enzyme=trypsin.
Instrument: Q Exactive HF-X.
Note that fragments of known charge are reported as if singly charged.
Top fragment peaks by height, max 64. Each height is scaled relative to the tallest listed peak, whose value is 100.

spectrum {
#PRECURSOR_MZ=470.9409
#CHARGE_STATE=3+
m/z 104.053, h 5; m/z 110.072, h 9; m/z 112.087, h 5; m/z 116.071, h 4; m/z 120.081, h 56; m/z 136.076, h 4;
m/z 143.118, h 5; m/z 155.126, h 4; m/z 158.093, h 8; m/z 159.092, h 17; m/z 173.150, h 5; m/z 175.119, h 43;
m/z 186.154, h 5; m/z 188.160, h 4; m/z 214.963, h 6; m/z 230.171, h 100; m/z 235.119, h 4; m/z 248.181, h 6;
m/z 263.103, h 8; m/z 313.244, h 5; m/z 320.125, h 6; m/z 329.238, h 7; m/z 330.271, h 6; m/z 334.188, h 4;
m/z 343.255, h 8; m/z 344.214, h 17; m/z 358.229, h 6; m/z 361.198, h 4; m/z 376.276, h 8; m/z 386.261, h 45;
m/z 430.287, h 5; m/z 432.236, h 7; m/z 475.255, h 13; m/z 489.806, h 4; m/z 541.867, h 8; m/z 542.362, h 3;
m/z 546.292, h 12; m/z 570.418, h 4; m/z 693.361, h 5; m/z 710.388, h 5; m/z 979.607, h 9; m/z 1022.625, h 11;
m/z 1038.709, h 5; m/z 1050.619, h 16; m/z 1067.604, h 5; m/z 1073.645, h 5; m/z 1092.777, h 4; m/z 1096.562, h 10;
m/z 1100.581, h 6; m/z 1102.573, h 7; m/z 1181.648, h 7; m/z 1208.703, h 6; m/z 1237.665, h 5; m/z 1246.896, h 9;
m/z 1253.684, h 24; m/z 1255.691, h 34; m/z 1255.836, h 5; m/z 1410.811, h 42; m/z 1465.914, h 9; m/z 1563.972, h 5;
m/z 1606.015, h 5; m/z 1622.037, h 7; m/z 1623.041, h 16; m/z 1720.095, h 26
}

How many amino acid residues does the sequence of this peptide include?
Peptide length = 7 residues.

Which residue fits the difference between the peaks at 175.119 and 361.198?
A difference of 186.079 is observed; it matches tryptophan (W), residue mass 186.079.

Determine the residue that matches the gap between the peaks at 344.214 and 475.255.
Spacing 131.041 -> methionine (M), residue mass 131.040.

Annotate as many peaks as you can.
104.053 = imm. M | 112.087 = imm. R-NH3 | 120.081 = imm. F | 158.093 = y1-NH3 | 159.092 = imm. W | 175.119 = y1 | 230.171 = whole tag | 344.214 = b1 | 361.198 = y2 | 475.255 = b2 | 546.292 = b3 | 693.361 = b4 | 1022.625 = a5 | 1050.619 = b5 | 1067.604 = y6 | 1410.811 = precursor

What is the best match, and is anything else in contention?
(+229.16)-NMAFK(+229.16)WR, probability 99%

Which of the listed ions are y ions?
y1, y2 and y6.

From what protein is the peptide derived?
Putative cytochrome b-c1 complex subunit Rieske-like protein 1 (UQCRFS1P1, P0C7P4), residues 173 to 179 (shared; other genes: 1).